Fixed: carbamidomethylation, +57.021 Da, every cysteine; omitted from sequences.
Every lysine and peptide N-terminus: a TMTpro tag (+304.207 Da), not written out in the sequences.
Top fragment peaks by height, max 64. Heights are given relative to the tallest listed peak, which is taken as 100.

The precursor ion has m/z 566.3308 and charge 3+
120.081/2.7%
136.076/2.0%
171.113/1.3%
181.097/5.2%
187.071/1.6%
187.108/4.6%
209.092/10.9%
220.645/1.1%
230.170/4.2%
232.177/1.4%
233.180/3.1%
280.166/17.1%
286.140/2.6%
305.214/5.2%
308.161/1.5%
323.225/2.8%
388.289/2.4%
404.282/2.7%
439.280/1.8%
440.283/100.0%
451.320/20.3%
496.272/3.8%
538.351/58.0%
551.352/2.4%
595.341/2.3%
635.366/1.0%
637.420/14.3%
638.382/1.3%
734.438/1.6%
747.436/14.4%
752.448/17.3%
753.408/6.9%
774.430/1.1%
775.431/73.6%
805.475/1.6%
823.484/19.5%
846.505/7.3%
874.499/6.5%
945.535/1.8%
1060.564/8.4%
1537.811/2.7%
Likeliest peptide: Q[-17.0265]PVYVADVSK
Match confidence: leaning
Measured neutral mass: 1695.971 Da
Fragment annotation:
Y immonium	136.076
int(VA)	171.113
int(AD)	187.071
int(VS)	187.108
int(VAD)	286.140
whole tag	305.214
y1	451.320
b2-NH3	496.272
y2	538.351
b3-NH3	595.341
y3	637.420
y4-H2O	734.438
a4	747.436
y4	752.448
b4	775.431
y5-H2O	805.475
y5	823.484
a5	846.505
b5	874.499
b6	945.535
b7	1060.564

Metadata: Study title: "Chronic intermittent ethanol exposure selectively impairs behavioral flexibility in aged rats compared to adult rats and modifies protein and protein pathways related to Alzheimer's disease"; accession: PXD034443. Origin (species): Rattus norvegicus. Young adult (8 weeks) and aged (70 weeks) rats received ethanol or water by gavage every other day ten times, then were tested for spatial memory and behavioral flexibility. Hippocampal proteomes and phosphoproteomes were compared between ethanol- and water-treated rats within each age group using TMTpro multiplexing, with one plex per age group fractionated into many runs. Sample conditions: material: hippocampus; time: aged (70 weeks old at start); tmt mix: ethanol gavage and water gavage rats; fraction: 7. Cleaved with trypsin. The instrument in this experiment was Q Exactive HF.